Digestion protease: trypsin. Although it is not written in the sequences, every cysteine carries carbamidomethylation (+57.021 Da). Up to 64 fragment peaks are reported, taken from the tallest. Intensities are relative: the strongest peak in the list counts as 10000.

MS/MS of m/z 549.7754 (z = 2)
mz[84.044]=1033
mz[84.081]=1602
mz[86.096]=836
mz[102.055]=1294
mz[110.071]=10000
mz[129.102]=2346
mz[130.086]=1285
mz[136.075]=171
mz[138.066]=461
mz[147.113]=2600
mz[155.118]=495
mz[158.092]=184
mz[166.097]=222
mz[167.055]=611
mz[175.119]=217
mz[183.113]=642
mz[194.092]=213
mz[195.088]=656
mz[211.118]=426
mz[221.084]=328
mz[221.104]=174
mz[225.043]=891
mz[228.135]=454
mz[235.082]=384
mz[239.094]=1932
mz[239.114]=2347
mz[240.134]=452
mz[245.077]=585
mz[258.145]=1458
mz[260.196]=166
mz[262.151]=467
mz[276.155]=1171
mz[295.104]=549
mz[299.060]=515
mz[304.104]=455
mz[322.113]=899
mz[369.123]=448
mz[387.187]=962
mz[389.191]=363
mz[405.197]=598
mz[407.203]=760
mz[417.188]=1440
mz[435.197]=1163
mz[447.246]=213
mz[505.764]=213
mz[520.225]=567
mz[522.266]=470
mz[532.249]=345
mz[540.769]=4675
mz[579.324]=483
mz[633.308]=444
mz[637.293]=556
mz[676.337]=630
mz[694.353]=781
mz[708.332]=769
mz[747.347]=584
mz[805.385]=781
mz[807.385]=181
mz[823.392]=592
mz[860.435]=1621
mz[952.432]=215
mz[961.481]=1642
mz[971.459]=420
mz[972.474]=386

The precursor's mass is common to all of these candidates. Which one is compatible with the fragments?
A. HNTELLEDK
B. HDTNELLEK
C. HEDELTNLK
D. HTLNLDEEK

D, peptide HTLNLDEEK. The b and y ions that match come to 3 for A, 5 for B, 4 for C and 13 for D.

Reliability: almost certain
Peak labels:
immonium E-H2O: 84.044
immonium K-NH3: 84.081
immonium L/I: 86.096
immonium E: 102.055
immonium H: 110.071
y1-H2O: 129.102
y1-NH3: 130.086
y1: 147.113
a2: 211.118
b2-H2O: 221.104
internal LN: 228.135
b2: 239.114
internal DE: 245.077
y2-H2O: 258.145
y2: 276.155
y3-H2O: 387.187
y3: 405.197
y4: 520.225
prec-H2O^2: 540.769
b5: 579.324
y5: 633.308
b6-H2O: 676.337
b6: 694.353
y6: 747.347
b7-H2O: 805.385
b7: 823.392
y7: 860.435
b8: 952.432
y8: 961.481